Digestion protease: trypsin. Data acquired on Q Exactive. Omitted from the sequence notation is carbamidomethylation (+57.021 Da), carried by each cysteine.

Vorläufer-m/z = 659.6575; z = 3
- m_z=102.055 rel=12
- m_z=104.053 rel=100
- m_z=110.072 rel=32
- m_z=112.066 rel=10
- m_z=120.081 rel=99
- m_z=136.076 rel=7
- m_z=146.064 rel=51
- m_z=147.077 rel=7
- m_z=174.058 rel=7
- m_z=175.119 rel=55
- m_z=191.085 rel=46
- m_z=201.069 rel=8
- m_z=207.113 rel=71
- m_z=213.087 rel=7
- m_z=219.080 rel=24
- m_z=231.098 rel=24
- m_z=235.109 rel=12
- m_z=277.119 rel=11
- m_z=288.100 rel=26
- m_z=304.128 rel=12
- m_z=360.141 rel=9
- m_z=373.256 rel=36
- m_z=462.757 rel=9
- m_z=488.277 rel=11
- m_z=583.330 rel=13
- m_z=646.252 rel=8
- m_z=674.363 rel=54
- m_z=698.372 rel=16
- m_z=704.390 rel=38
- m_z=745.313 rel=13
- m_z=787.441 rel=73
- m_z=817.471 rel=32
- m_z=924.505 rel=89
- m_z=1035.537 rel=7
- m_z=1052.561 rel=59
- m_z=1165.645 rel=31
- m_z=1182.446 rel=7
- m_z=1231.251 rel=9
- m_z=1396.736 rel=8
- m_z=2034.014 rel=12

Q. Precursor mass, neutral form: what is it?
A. 1975.951 Da; that is (m/z − 1.00728) times 3.

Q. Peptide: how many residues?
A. 16 amino acid residues.

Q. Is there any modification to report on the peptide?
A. No, there is none to report.

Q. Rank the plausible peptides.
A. MSSFETEIQHLWDVVR (prob. 99%)

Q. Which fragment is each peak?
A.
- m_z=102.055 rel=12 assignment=imm E
- m_z=104.053 rel=100 assignment=imm M
- m_z=110.072 rel=32 assignment=imm H
- m_z=112.066 rel=10 assignment=unassigned
- m_z=120.081 rel=99 assignment=imm F
- m_z=136.076 rel=7 assignment=unassigned
- m_z=146.064 rel=51 assignment=unassigned
- m_z=147.077 rel=7 assignment=unassigned
- m_z=174.058 rel=7 assignment=unassigned
- m_z=175.119 rel=55 assignment=y1+
- m_z=191.085 rel=46 assignment=a2+
- m_z=201.069 rel=8 assignment=b2-H2O+
- m_z=207.113 rel=71 assignment=int SF-CO
- m_z=213.087 rel=7 assignment=int ET-H2O
- m_z=219.080 rel=24 assignment=b2+
- m_z=231.098 rel=24 assignment=int ET
- m_z=235.109 rel=12 assignment=int SF
- m_z=277.119 rel=11 assignment=int FE
- m_z=288.100 rel=26 assignment=b3-H2O+
- m_z=304.128 rel=12 assignment=unassigned
- m_z=360.141 rel=9 assignment=int ETE
- m_z=373.256 rel=36 assignment=y3+
- m_z=462.757 rel=9 assignment=y7++
- m_z=488.277 rel=11 assignment=y4+
- m_z=583.330 rel=13 assignment=y9++
- m_z=646.252 rel=8 assignment=unassigned
- m_z=674.363 rel=54 assignment=y5+
- m_z=698.372 rel=16 assignment=y11++
- m_z=704.390 rel=38 assignment=unassigned
- m_z=745.313 rel=13 assignment=unassigned
- m_z=787.441 rel=73 assignment=y6+
- m_z=817.471 rel=32 assignment=unassigned
- m_z=924.505 rel=89 assignment=y7+
- m_z=1035.537 rel=7 assignment=y8-NH3+
- m_z=1052.561 rel=59 assignment=y8+
- m_z=1165.645 rel=31 assignment=y9+
- m_z=1182.446 rel=7 assignment=unassigned
- m_z=1231.251 rel=9 assignment=unassigned
- m_z=1396.736 rel=8 assignment=unassigned
- m_z=2034.014 rel=12 assignment=unassigned